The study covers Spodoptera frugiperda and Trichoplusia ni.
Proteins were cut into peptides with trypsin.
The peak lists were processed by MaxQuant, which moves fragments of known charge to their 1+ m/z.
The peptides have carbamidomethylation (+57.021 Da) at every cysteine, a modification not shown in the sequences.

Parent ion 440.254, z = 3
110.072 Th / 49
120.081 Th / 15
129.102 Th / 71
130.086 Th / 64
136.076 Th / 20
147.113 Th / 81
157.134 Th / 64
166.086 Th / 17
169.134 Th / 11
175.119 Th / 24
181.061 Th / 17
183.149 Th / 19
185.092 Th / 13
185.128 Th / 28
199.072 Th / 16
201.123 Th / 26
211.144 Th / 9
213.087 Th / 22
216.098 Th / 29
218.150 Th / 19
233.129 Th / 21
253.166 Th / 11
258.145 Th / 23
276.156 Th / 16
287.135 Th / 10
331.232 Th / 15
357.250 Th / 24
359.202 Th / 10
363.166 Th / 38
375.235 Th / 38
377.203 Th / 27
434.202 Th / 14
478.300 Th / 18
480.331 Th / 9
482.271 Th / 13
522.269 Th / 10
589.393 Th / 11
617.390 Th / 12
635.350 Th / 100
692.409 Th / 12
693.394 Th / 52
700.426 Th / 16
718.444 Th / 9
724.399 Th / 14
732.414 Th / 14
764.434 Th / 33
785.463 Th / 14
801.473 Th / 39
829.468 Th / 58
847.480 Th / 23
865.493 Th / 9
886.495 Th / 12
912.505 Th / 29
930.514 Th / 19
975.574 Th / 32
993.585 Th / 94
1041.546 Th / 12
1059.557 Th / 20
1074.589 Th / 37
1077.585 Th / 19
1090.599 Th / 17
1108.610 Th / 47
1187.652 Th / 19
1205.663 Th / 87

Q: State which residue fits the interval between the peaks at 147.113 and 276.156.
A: The gap comes to 129.043. The residue that fits is glutamate (E), residue mass 129.043.

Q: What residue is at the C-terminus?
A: Lysine (K)

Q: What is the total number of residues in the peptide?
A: Number of residues: 11.

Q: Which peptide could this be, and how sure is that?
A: {"LPDLRPLHTEK": 0.98}

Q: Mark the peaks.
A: 110.072 Imm-H, 129.102 y1-H2O, 130.086 y1-NH3, 147.113 y1, 183.149 a2, 211.144 b2, 258.145 y2-H2O, 276.156 y2, 377.203 y3, 480.331 int(LRPL), 482.271 int(PDLR), 692.409 b6, 724.399 y6, 975.574 y8-H2O, 993.585 y8, 1090.599 y9-H2O, 1108.610 y9, 1187.652 y10-H2O, 1205.663 y10

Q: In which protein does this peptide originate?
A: DNA damage-binding protein 1 (SFRICE_013904, A0A2H1WKD0, Spodoptera frugiperda), residues 1087 to 1097 (other genes whose proteins hold it: 3).